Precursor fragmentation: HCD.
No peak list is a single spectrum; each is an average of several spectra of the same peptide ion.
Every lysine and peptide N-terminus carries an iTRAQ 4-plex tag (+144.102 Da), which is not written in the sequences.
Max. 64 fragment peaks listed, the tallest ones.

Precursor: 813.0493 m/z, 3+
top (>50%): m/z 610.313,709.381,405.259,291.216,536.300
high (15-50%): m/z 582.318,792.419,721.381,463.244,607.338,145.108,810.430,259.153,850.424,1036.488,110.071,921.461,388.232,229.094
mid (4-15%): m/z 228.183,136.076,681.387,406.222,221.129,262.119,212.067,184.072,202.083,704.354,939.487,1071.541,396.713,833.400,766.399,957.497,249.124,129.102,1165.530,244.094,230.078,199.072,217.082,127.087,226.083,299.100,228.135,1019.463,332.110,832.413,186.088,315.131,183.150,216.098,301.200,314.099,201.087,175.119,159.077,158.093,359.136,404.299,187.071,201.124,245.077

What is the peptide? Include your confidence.
NFGFVTFNNSEDAENAMNK 0.99

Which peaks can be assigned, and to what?
whole tag: 145.11
int NA-CO: 158.09
int DA-CO: 159.08
int NS-H2O: 184.07
int NA: 186.09
int DA: 187.07
int SE-H2O: 199.07
int AE: 201.09
int VT: 201.12
int NS: 202.08
int EN-CO: 216.10
int SE: 217.08
int TF-CO: 221.13
int EN-H2O: 226.08
int NN: 229.09
int EN: 244.09
int ED: 245.08
int TF: 249.12
b(1): 259.15
int FN: 262.12
y(1): 291.22
int SED-H2O: 314.10
int AEN: 315.13
int SED: 332.11
y(2)-NH3: 388.23
y(2): 405.26
b(2): 406.22
b(3): 463.24
y(3): 536.30
a(4): 582.32
y(4): 607.34
b(4): 610.31
a(5): 681.39
y(5)-NH3: 704.35
b(5): 709.38
y(5): 721.38
b(6)-H2O: 792.42
b(6): 810.43
y(6)-H2O: 832.41
y(6)-NH3: 833.40
y(6): 850.42
y(7): 921.46
b(7)-H2O: 939.49
b(7): 957.50
y(8)-NH3: 1019.46
y(8): 1036.49
b(8): 1071.54
y(9): 1165.53